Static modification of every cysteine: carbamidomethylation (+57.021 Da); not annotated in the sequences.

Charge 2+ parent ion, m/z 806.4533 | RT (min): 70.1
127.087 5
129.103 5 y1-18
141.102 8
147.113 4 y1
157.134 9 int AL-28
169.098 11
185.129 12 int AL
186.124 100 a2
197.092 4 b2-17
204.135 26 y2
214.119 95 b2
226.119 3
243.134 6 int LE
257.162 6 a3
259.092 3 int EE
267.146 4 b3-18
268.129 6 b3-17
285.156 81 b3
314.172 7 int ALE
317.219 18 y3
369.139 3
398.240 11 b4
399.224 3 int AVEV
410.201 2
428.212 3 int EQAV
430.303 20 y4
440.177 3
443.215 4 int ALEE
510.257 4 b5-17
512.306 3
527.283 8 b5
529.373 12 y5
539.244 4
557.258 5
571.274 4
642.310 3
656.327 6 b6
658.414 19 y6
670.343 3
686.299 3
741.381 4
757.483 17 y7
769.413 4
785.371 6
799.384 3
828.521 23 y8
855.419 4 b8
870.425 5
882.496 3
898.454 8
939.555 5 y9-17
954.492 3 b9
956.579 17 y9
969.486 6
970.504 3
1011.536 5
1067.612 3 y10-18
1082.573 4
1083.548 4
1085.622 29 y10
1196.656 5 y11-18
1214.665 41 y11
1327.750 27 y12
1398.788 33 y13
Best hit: NVALEEQAVEVLLGK (prob. 0.99)
Modifications: none
Chemical formula: C71H122N18O24
Calculated mass: 1610.8879 Da
Error: +2.5 ppm
Share of listed intensity explained: 86%
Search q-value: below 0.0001
Source protein: Trigger factor (tig, Q7N0L2)
Protein's organism: Photorhabdus laumondii
Precursor neutral mass: 1610.892 Da
Order not fixed by the main ion series: N1-V2

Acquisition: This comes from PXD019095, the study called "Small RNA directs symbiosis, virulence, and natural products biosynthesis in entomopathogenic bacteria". This sample is of Photorhabdus laumondii origin. Cell pellets lysed in deoxycholate buffer, reduced with TCEP, alkylated with chloroacetamide, trypsin digested, desalted on C18 spin columns; nanoLC C18 30 min gradient on Q Exactive Plus, label-free quantification. The protease used was trypsin.